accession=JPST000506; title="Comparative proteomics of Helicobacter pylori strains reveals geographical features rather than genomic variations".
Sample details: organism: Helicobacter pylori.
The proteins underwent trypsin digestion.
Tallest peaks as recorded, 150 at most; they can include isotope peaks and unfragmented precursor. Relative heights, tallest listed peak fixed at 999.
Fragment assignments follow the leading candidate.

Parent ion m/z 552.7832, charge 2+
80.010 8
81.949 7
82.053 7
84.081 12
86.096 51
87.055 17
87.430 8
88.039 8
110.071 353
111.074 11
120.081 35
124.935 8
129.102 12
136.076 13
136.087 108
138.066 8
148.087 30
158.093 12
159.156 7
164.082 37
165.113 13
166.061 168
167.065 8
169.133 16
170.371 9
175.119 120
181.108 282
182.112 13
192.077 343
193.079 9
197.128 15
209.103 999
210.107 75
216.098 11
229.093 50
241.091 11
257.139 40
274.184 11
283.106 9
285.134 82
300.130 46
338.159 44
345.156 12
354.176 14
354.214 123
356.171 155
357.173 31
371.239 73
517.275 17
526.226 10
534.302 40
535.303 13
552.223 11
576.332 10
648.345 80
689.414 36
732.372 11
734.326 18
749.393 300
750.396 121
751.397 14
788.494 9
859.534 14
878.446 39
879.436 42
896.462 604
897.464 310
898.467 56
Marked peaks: 209.103 = b2+ | 896.462 = y7+ | 110.071 = imm. H | 897.464 = y7+ M+1 | 749.393 = y6+ | 181.108 = a2+ | 356.171 = b3+ | 354.214 = y3-NH3+ | 750.396 = y6+ M+1 | 175.119 = y1+ | 285.134 = internal HF | 648.345 = y5+ | 210.107 = b2+ M+1 | 371.239 = y3+ | 898.467 = y7+ M+2 | 338.159 = b3-H2O+ | 879.436 = y7-NH3+ | 534.302 = y4+ | 257.139 = internal HF-CO | 878.446 = y7-H2O+ | 120.081 = imm. F | 357.173 = b3+ M+1 | 734.326 = b6+ | 87.055 = imm. N | 517.275 = y4-NH3+ | 169.133 = internal PV-CO | 197.128 = internal PV | 751.397 = y6+ M+2 | 182.112 = a2+ M+1 | 535.303 = y4+ M+1 | 136.076 = imm. Y | 158.093 = y1-NH3+ | 111.074 = imm. H M+1 | 216.098 = internal TN | 732.372 = y6-NH3+ | 274.184 = y2+ | 526.226 = internal FTNY
Proposed peptide: AHFTNYPVR
Reliability: 0.99
Next best: nothing close
Mods: none | Elemental formula: C51H73N15O13 | Calculated monoisotopic mass: 1103.5512 Da | Mass error: +0.6 ppm | Matched intensity: 80% | Cleavages seen: 7 of 8 | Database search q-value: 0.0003 | Organism: Helicobacter pylori | Precursor neutral mass: 1103.552 Da | Residues the ladder does not order: A1-H2